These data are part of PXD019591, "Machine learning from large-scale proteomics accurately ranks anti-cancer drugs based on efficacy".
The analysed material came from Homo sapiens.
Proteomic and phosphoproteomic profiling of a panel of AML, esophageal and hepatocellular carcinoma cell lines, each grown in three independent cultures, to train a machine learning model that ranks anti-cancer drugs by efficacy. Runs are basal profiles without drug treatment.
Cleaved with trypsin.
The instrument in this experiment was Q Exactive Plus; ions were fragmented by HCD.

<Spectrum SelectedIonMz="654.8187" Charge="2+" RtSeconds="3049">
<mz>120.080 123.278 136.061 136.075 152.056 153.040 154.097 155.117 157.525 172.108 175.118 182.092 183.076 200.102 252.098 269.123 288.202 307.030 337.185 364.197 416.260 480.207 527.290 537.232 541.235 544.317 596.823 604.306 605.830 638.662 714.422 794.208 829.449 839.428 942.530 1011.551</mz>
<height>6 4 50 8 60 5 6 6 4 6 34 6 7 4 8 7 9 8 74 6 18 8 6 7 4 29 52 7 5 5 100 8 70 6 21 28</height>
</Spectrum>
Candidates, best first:
- QAS(ph)LDGLQQLR | 0.99
Modifications: phosphorylation on S3; Elemental formula: C51H90N17O21P; Precursor mass error: -0.5 ppm; Intensity explained: 51%; Backbone bonds with an ion: 8 of 10; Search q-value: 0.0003; Source protein: TBC1 domain family member 25 (TBC1D25, Q3MII6); Location: 504-514; Measured neutral mass: 1307.623 Da; Residues whose order the peaks leave open: Q1-A2, G6-L7
What each peak is: 175.118 [y1]; 288.202 [y2]; 416.260 [y3]; 544.317 [y4]; 714.422 [y6]; 829.449 [y7]; 942.530 [y8]; 200.102 [b2]; 527.290 [y4-NH3]; 1011.551 [y9-H3PO4]; 182.092 [b2-H2O]; 183.076 [b2-NH3]; 269.123 [b3-H3PO4]; 172.108 [a2]; 605.830 [p-H3PO4++]